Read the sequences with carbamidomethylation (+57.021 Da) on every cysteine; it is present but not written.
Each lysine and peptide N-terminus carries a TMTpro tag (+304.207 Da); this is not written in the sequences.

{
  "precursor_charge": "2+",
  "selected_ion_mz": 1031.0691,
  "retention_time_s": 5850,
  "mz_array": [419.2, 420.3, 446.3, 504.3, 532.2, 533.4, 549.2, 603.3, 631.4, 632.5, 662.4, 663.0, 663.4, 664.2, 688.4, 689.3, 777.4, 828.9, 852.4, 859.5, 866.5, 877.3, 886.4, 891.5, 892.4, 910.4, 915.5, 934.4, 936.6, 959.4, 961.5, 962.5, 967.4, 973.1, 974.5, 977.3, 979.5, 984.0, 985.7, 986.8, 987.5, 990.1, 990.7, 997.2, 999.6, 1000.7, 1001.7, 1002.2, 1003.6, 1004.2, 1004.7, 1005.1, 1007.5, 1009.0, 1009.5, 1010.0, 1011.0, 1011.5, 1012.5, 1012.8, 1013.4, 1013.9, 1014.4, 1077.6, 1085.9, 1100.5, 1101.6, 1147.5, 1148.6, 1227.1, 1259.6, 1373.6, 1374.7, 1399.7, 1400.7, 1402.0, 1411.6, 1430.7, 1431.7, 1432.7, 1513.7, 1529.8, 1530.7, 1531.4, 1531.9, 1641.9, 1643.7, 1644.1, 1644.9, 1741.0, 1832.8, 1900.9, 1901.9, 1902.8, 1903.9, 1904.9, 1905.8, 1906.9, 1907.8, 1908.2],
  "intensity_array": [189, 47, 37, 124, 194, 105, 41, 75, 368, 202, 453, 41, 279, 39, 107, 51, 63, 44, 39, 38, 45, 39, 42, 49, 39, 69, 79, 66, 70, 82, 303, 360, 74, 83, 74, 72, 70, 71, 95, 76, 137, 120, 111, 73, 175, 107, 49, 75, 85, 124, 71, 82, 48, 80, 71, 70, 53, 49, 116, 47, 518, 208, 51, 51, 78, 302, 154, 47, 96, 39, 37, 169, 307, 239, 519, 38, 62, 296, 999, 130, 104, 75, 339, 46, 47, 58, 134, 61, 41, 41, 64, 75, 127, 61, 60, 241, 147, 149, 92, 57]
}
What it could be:
- NLVGPEADALDLGAVFR | very strong, 99%
PTMs: only the fixed ones
Error: +0.5 ppm
Explained intensity: 28%
Cleavages seen: 8 of 16
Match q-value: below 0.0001
Protein match: Transcriptional regulator, ArsR family (KY5_6552, A0A291QID7)
Precursor neutral mass: 2060.124 Da
Order not fixed by the main ion series: P5-D8, A9-L10, G13-R17
Ions assigned: y5 549.2 | y6 662.4 | y7 777.4 | y9 961.5 | y13 1373.6 | y14 1430.7 | y15 1529.8 | b1 419.2 | b3 631.4 | b4 688.4 | b8 1100.5 | b11 1399.7 | y12-NH3 1259.6 | a2 504.3 | a3 603.3 | a6 886.4 | b2 or y5-NH3 532.2 | b1 M+1 420.3 | b3 M+1 632.5 | b4 M+1 689.3 | b8 M+1 1101.6

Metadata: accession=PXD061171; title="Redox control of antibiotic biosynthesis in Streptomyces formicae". The sample was prepared from Streptomyces formicae. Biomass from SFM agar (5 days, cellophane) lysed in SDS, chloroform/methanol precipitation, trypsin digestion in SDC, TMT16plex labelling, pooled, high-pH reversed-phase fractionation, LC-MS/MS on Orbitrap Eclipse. Recorded for this sample: material: whole-cell biomass; medium: SFM agar; time: 5 days growth. The digestion used trypsin. For these measurements the instrument was Orbitrap Eclipse and fragmentation was done by CID. Fragment masses are of low resolution, good to about 0.5 m/z.